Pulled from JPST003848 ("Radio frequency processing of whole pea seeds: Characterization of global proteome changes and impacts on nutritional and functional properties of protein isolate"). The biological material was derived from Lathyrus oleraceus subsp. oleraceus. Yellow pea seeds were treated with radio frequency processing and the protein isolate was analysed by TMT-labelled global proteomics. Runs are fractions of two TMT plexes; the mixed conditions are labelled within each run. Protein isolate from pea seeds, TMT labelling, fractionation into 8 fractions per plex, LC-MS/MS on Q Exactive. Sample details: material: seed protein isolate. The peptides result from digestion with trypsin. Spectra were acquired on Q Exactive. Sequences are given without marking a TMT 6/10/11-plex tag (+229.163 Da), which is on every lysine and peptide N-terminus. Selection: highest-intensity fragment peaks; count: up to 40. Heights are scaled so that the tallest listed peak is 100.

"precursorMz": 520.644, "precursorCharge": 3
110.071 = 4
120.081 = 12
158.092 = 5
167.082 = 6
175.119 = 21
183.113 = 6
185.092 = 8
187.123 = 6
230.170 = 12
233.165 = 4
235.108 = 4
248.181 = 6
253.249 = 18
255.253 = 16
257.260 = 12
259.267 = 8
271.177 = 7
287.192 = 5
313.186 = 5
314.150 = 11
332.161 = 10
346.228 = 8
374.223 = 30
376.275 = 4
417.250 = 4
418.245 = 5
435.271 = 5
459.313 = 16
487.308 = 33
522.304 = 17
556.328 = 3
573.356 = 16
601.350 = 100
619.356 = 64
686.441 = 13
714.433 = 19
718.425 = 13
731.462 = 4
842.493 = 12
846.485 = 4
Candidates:
1. GSLNLQVPSFLR | high, 99%
Theoretical neutral mass: 1558.9034 Da
Peak assignments:
120.08 imm F
158.09 y1-NH3
167.08 internal PS-H2O
175.12 y1
185.09 internal PS
230.17 intact tag
235.11 internal SF
271.18 y2-NH3
287.19 b1
314.15 internal PSF-H2O
332.16 internal PSF
346.23 a2
374.22 b2
418.25 y3-NH3
435.27 y3
459.31 a3
487.31 b3
522.30 y4
573.36 a4
601.35 b4
619.36 y5
686.44 a5
714.43 b5
718.43 y6
842.49 b6
846.49 y7